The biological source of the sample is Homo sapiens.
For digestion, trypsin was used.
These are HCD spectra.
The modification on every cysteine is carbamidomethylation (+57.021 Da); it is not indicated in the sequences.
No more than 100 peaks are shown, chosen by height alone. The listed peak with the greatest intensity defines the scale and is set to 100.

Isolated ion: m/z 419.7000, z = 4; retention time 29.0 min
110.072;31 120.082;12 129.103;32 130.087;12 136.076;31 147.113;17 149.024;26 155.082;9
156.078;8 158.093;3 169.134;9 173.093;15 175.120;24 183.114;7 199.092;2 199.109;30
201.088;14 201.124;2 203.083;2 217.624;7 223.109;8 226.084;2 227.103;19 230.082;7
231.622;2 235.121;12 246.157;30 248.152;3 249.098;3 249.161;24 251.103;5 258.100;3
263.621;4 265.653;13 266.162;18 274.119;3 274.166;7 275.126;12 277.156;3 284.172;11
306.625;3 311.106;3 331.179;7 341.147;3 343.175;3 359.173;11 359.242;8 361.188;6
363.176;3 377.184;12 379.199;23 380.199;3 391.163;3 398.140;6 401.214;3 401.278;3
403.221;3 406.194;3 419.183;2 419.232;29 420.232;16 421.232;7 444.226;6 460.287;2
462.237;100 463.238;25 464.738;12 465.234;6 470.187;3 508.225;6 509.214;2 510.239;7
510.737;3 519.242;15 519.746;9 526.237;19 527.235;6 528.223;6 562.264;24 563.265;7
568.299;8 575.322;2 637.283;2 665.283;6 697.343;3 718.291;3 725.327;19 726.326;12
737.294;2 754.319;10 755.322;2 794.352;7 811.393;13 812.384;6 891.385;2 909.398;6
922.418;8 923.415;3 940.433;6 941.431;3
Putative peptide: KSYM[Oxidation]IPENEFHHK
ID confidence: 90%
Close rivals: none close
Calculated mass: 1674.7824 Da
Mass error: -6.9 ppm
From protein: THO complex subunit 2 (THOC2, Q8NI27)
What each peak is:
m/z 462.24: b4-CH4SO
m/z 129.10: y1-H2O
m/z 110.07: Imm-H
m/z 136.08: Imm-Y
m/z 199.11: b2-NH3
m/z 463.24: b4-CH4SO isotope
m/z 379.20: b3
m/z 526.24: b4
m/z 266.16: y2-H2O
m/z 147.11: y1
m/z 519.24: y8++
m/z 811.39: y6
m/z 130.09: y1-NH3
m/z 120.08: Imm-F
m/z 284.17: y2
m/z 754.32: int(PENEFH)
m/z 519.75: y8++ isotope
m/z 568.30: y4
m/z 922.42: y7-H2O
m/z 794.35: y6-NH3
m/z 510.24: y8-H2O++
m/z 361.19: b3-H2O
m/z 527.24: b4 isotope
m/z 940.43: y7
m/z 398.14: int(SYM[Oxidation])
m/z 528.22: int(NEFH)
m/z 508.23: b4-H2O
m/z 263.62: b4++
m/z 341.15: int(PEN)
m/z 510.74: y8-H2O++ isotope
m/z 470.19: int(PENE)
m/z 391.16: int(NEF)
m/z 380.20: b3 isotope
m/z 697.34: y5
m/z 923.42: y7-H2O isotope
m/z 406.19: y6++
m/z 941.43: y7 isotope
m/z 403.22: y3-H2O
m/z 509.21: b4-NH3
m/z 755.32: int(PENEFH) isotope
m/z 575.32: b5-CH4SO